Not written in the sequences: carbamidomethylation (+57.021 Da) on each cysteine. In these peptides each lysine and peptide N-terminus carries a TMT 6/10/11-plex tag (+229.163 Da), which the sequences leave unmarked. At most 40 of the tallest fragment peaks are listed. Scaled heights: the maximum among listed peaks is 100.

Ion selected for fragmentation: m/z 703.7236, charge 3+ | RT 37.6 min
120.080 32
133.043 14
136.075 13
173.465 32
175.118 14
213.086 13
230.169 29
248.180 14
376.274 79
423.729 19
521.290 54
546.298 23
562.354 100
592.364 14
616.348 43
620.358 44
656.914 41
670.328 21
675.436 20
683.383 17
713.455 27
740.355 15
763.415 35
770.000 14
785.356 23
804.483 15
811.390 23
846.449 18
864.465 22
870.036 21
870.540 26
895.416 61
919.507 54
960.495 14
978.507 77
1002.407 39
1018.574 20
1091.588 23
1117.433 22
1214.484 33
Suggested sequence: DGTLFTNLVDELWK [99%]
Theoretical neutral mass: 2108.1560 Da; Matched intensity: 48%; Cleavages seen: 10 of 13; Protein's organism: Chaetomium thermophilum; Order not shown by the fragments: D1-L4
Identified fragments: {"562.354": "y2", "376.274": "y1", "978.507": "b7", "919.507": "y5", "616.348": "b4", "763.415": "b5", "120.080": "immonium F", "230.169": "intact tag", "1091.588": "b8", "864.465": "b6", "1018.574": "y6", "675.436": "y3", "846.449": "b6-H2O", "804.483": "y4", "960.495": "b7-H2O"}

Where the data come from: The biological material was derived from Thermochaetoides thermophila. The protein sample was treated with trypsin for digestion. Recorded with HCD fragmentation (instrument: Q Exactive Plus).